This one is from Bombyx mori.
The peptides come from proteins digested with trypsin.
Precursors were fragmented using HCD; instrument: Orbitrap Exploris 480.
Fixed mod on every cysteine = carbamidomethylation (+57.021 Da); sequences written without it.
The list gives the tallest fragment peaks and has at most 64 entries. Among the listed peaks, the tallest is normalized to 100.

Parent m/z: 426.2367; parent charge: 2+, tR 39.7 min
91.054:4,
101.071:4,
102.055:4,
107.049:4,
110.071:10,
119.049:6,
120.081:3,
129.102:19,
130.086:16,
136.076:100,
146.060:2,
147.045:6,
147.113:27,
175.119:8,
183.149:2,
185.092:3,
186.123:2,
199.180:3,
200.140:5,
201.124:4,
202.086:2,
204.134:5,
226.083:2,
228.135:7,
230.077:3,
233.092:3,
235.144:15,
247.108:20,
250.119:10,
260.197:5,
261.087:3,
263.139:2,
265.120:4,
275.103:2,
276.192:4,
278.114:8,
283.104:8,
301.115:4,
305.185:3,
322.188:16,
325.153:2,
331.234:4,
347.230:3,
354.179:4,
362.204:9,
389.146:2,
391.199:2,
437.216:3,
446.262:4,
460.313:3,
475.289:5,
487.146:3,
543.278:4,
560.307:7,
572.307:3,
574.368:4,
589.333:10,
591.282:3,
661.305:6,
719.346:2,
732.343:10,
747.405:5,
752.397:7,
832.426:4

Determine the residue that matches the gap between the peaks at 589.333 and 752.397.
The step is 163.064; tyrosine (Y) has residue mass 163.063 and matches it.

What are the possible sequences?
VYNLGTGK
ID confidence: firm
Alternative assignments: none

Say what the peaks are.
129.102 → y1-H2O
130.086 → y1-NH3
136.076 → imm(Y)
147.113 → y1
186.123 → y2-H2O
200.140 → int NL-CO
204.134 → y2
228.135 → int NL
235.144 → a2
250.119 → int YN-CO
263.139 → b2
278.114 → int YN
305.185 → y3
362.204 → y4
391.199 → int YNL
475.289 → y5
572.307 → y6-NH3
589.333 → y6
752.397 → y7

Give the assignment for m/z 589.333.
The signal at m/z 589.333 is annotated y6: the last 6 residues (NLGTGK), charge 1+.

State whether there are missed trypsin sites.
No site was missed.